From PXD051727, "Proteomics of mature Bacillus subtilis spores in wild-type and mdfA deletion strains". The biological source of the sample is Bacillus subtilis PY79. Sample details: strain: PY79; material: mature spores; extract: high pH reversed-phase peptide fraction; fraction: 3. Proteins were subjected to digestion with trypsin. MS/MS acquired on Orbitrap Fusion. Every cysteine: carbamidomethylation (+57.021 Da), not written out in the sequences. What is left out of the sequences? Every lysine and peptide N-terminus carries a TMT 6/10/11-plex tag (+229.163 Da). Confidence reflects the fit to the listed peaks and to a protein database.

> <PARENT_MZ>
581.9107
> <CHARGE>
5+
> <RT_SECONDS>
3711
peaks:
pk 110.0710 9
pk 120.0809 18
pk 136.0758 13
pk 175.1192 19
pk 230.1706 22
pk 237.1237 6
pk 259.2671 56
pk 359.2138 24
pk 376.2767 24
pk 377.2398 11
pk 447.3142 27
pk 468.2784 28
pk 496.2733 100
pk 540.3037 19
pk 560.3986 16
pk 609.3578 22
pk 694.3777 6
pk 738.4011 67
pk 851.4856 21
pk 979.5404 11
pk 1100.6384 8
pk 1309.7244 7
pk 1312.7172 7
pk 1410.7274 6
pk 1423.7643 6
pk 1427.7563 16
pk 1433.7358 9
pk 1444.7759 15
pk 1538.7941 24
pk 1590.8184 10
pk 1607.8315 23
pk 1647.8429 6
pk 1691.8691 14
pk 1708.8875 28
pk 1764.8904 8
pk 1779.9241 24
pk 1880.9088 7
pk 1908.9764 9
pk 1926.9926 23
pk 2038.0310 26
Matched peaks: 110.0710 immonium H | 120.0809 immonium F | 136.0758 immonium Y | 175.1192 y1 | 230.1706 whole tag | 359.2138 b1 | 468.2784 a2 | 496.2733 b2 | 609.3578 b3 | 738.4011 b4 | 851.4856 b5 | 979.5404 b6 | 1100.6384 y7 | 1312.7172 y9-H2O | 1427.7563 y10-NH3 | 1444.7759 y10 | 1590.8184 y11-NH3 | 1607.8315 y11 | 1691.8691 y12-NH3 | 1708.8875 y12 | 1779.9241 y13 | 1908.9764 y14-H2O | 1926.9926 y14 | 2038.0310 y15-NH3
Possible sequences:
#1 EHIELQFATYNTEAEKRPDR, probability 99%
Modifications: only the fixed ones
Theoretical neutral mass: 2904.5136 Da
Precursor mass error: +1.2 ppm
Explained intensity: 70%
Backbone bonds with an ion: 12 of 19
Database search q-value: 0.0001
Species: Bacillus subtilis
Neutral mass: 2904.517 Da
Order not fixed by the main ion series: N11-E13, A14-D19
Apparently also in the isolation window: FYPGEEKNDPELAK, 4+, precursor 581.82. Ions: 376.2767 y1 | 447.3142 y2 | 540.3037 b2 | 560.3986 y3 | 694.3777 b4 | 1309.7244 b7 | 1423.7643 b8 | 1538.7941 b9 | 1764.8904 b11